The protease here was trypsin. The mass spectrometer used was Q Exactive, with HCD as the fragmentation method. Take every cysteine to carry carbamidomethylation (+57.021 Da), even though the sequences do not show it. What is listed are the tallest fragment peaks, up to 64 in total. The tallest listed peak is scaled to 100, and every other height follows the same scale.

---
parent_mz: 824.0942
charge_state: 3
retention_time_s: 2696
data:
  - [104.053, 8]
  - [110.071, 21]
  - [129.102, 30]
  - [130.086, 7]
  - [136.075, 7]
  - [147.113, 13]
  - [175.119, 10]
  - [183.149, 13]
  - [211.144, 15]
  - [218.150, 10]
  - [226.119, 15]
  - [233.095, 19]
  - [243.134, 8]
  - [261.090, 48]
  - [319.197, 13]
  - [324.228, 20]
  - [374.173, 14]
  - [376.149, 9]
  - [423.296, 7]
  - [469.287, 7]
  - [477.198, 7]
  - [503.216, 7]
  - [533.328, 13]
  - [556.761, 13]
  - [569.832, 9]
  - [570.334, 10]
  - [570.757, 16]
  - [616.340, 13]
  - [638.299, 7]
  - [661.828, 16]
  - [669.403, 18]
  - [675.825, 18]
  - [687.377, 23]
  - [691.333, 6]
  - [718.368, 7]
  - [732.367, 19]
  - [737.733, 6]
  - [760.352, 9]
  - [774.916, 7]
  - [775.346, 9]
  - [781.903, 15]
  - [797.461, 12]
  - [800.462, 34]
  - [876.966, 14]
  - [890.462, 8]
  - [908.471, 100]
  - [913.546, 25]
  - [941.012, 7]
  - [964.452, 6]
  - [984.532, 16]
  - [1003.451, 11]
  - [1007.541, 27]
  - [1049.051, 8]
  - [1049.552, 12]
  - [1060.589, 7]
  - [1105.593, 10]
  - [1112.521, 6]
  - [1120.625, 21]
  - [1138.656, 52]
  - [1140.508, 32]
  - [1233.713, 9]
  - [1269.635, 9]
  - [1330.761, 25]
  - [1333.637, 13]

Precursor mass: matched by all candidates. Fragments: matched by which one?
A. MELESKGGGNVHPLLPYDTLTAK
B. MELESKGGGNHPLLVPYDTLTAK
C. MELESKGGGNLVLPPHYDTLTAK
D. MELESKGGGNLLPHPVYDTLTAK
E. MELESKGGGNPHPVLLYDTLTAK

B.

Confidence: 0.99
Peak assignments: 908.47 is y_8 | 261.09 is b_2 | 1140.51 is b_11 | 129.10 is y_1-H2O | 1007.54 is y_9 | 1330.76 is y_12 | 1120.63 is y_10 | 110.07 is Imm-H | 324.23 is internal-PLL | 732.37 is b_14++ | 233.10 is a_2 | 675.83 is b_13++ | 984.53 is y_19++ | 570.76 is b_11++ | 211.14 is internal-PL | 781.90 is b_15++ | 374.17 is b_3 | 876.97 is y_17++ | 147.11 is y_1 | 533.33 is y_5 | 183.15 is internal-PL-CO | 319.20 is y_3 | 1049.55 is y_20++ isotope | 1003.45 is b_10 | 1105.59 is y_21++ | 218.15 is y_2 | 1233.71 is y_11 | 376.15 is internal-PYD | 104.05 is Imm-M | 1049.05 is y_20++ | 243.13 is internal-EL | 890.46 is y_8-H2O | 423.30 is internal-PLLV | 477.20 is internal-PYDT | 130.09 is y_1-NH3 | 941.01 is y_18++ | 503.22 is b_4 | 136.08 is Imm-Y | 691.33 is internal-PYDTLT | 1112.52 is a_11